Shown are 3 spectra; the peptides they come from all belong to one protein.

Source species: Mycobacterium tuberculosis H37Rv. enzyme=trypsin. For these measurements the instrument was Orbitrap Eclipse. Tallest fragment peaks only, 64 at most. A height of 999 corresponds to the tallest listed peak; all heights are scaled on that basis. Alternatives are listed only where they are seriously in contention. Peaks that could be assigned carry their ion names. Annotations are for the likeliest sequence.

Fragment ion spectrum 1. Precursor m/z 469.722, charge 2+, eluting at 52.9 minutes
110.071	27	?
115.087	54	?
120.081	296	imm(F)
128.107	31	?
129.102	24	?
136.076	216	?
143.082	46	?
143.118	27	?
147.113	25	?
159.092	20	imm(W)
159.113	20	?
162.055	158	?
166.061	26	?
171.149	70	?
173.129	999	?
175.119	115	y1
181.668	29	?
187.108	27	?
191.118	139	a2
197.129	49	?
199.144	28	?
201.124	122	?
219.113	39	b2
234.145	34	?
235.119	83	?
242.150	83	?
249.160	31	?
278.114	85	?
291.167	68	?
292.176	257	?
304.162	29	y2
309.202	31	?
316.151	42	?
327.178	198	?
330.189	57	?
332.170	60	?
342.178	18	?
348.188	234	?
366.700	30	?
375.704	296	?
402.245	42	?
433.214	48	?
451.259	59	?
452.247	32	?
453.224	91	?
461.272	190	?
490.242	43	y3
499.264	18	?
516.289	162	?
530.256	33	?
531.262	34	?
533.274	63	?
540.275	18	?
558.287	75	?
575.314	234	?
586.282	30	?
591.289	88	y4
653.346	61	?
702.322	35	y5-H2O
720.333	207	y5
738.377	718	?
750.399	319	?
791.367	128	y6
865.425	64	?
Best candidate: FAETWER
Estimated probability: 99%
Likely interfering peptide: SLYNLGGSK (2+, m/z 469.75): y1 147.113 | b2 201.124 | y2 234.145 | y3 291.167 | y4 348.188 | y5 461.272 | y6 575.314 | y7 738.377

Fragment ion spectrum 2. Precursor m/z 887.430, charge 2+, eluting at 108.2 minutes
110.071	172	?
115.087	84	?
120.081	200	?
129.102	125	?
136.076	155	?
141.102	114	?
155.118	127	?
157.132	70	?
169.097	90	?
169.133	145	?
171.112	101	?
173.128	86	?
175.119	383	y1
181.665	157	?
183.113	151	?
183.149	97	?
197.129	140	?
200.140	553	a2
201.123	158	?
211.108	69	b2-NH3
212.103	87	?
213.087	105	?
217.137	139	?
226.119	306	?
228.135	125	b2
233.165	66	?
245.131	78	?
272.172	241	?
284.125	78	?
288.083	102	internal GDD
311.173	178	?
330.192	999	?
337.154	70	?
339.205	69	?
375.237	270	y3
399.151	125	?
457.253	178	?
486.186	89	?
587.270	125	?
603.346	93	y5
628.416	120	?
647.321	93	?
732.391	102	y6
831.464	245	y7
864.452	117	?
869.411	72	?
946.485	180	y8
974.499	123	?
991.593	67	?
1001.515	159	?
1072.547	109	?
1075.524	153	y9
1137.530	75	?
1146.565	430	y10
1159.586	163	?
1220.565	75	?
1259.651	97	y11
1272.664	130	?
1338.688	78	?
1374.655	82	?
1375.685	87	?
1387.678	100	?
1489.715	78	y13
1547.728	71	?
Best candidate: NIGDDIAEDVEIDLSR
Estimated probability: 99%

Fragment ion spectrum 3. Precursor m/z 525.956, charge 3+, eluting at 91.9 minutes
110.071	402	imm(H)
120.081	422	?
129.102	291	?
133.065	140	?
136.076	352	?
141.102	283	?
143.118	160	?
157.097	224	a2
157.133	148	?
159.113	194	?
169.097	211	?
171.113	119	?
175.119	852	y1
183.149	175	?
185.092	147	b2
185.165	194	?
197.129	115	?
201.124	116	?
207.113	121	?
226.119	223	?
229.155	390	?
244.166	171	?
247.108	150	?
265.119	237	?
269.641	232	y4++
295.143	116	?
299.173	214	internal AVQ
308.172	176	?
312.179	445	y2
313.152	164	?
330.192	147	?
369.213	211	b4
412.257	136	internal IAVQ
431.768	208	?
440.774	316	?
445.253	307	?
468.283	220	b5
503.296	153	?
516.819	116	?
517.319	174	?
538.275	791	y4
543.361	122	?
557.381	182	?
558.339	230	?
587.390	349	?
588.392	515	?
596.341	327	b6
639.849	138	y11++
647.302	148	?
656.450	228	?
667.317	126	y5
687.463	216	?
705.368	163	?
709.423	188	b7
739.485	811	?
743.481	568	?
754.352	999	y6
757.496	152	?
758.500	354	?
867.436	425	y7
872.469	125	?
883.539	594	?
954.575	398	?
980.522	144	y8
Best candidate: SPIAVQIISEPEHR
Estimated probability: 99%

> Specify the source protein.
Helix-turn-helix domain-containing protein (Rv2516c, I6YDM0).

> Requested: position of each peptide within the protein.
SPIAVQIISEPEHR (73-86), FAETWER (144-150), NIGDDIAEDVEIDLSR (197-212).

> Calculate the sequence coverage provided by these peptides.
37 of its 267 residues (14%).